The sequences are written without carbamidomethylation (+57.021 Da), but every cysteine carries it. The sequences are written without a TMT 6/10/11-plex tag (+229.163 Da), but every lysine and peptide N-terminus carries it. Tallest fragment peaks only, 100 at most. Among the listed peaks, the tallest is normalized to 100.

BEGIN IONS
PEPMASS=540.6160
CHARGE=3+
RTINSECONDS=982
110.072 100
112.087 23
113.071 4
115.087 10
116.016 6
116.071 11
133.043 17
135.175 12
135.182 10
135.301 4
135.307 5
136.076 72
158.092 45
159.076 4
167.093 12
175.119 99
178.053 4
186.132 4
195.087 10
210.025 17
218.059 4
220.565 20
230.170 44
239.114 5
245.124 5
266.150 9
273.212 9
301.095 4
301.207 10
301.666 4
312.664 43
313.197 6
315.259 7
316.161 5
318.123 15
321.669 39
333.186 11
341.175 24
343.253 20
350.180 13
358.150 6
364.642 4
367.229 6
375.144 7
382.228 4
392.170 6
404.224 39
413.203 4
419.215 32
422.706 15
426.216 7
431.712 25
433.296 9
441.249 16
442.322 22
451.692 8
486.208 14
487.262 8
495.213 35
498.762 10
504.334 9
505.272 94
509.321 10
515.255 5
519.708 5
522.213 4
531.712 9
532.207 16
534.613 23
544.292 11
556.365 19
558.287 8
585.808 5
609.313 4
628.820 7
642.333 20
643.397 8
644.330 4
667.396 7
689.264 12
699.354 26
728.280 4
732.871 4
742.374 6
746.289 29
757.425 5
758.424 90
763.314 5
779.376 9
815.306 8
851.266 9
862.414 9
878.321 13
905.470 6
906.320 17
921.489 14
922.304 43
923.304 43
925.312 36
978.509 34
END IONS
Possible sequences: {"LVNSDYGHTAASR": "confident, 99%"}
Monoisotopic mass: 1618.8266 Da | Mass error: -0.3 ppm | Intensity explained: 60% | Backbone bonds with an ion: 11 of 12 | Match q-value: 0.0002 | Order taken from the database: A11-S12
Fragment annotation: 110.072 is immonium H, 112.087 is immonium R-17, 136.076 is immonium Y, 158.092 is y1-17, 159.076 is internal AS, 167.093 is internal GH-28, 175.119 is y1, 195.087 is internal GH, 230.170 is tag ion, 239.114 is internal HT, 245.124 is y2-17, 312.664 is y6-18^2+, 315.259 is a1, 316.161 is y3-17, 321.669 is y6^2+, 333.186 is y3, 341.175 is y7-18^2+, 343.253 is b1, 350.180 is y7^2+, 358.150 is internal YGH, 404.224 is y4, 422.706 is y8-18^2+, 431.712 is y8^2+, 442.322 is b2, 487.262 is y5-18, 505.272 is y5, 534.613 is precursor-18^3+, 556.365 is b3, 558.287 is b8^2+, 642.333 is y6, 643.397 is b4, 644.330 is b10^2+, 699.354 is y7, 758.424 is b5, 862.414 is y8, 921.489 is b6, 978.509 is b7

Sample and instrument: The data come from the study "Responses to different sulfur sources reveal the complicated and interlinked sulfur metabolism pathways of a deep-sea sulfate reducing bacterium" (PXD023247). Taxon: Oceanidesulfovibrio marinus. The sample: run type: fraction series; strain: CS1; material: cells. The protein sample was treated with trypsin for digestion. Acquired on Q Exactive Plus with HCD.